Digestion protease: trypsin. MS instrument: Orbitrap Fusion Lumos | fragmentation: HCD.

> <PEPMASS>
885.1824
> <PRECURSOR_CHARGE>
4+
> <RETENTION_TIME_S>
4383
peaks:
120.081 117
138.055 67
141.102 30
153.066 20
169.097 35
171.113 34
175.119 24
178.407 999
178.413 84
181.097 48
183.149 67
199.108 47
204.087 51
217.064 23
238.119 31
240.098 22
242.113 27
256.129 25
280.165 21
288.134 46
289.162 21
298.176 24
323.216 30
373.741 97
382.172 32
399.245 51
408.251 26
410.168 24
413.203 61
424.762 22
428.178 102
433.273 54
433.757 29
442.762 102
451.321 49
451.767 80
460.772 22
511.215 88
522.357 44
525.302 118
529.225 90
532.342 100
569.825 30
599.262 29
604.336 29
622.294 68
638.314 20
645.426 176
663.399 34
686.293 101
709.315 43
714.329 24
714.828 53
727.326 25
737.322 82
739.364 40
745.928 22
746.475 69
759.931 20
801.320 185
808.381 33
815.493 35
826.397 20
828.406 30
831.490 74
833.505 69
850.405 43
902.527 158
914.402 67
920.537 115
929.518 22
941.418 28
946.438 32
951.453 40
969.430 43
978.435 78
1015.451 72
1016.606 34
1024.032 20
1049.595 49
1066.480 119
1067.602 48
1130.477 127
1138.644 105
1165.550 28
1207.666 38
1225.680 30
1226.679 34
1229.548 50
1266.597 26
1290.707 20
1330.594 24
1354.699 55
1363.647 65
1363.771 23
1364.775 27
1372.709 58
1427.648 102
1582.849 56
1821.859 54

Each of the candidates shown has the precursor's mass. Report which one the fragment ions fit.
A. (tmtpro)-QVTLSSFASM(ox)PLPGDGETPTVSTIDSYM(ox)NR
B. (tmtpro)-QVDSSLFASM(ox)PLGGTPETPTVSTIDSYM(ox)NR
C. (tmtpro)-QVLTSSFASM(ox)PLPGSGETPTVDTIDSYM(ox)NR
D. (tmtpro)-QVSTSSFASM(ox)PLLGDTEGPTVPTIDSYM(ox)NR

Option C.

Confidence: almost certain
Explained peaks: 120.081 [immonium F]; 175.119 [y1+]; 242.113 [int PGS]; 280.165 [int PTV-H2O]; 289.162 [y2+]; 298.176 [int PTV]; 413.203 [int PTVD]; 428.178 [int PGSGE]; 433.273 [b1+]; 529.225 [int PGSGET]; 532.342 [b2+]; 599.262 [y4+]; 622.294 [y5-CH4SO+]; 645.426 [b3+]; 686.293 [y5+]; 714.329 [y12++]; 737.322 [y6-CH4SO+]; 746.475 [b4+]; 801.320 [y6+]; 815.493 [b5-H2O+]; 833.505 [b5+]; 850.405 [y7-CH4SO+]; 902.527 [b6-H2O+]; 914.402 [y7+]; 920.537 [b6+]; 946.438 [y18-CH4SO++]; 951.453 [y8-CH4SO+]; 969.430 [y18-H2O++]; 978.435 [y18++]; 1015.451 [y8+]; 1049.595 [b7-H2O+]; 1066.480 [y9-CH4SO+]; 1067.602 [b7+]; 1130.477 [y9+]; 1138.644 [b8+]; 1165.550 [y10-CH4SO+]; 1207.666 [b9-H2O+]; 1225.680 [b9+]; 1226.679 [b9+ M+1]; 1229.548 [y10+]; 1266.597 [y11-CH4SO+]; 1330.594 [y11+]; 1354.699 [b10-H2O+]; 1363.647 [y12-CH4SO+]; 1372.709 [b10+]; 1427.648 [y12+]; 1582.849 [b12+]